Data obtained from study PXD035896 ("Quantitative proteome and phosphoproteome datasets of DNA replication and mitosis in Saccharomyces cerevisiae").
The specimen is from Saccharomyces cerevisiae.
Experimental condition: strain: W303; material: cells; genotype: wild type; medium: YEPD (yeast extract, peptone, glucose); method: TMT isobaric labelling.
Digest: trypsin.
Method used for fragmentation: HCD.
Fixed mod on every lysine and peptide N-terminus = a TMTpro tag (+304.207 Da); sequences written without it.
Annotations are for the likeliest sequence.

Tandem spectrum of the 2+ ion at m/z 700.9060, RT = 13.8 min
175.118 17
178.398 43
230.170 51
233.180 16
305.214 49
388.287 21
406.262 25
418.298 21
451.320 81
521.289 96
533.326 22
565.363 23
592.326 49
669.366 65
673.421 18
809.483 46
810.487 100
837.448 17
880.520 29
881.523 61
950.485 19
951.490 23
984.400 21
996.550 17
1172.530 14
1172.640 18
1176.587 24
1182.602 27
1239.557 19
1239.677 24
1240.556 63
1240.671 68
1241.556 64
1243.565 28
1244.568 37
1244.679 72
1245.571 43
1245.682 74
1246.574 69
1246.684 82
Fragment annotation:
- 451.320: y1 +K
- 565.363: y2 +N
- 809.483: y4 +PF
- 880.520: y5 +A
- 406.262: b1 +T
- 521.289: b2 +D
- 592.326: b3 +A
- 950.485: b6 +PFN
- 305.214: cleaved tag
- 951.490: b6 iso1
Ranked matches:
1. TDAPFNK (high)
Modified residues: only the fixed ones; Bonds covered: 5 of 6; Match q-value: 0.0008; Source protein: Large ribosomal subunit protein eL18B (RPL18B, P0CX50); Location: 40-46; Taxon: Saccharomyces cerevisiae; Order taken from the database: P4-F5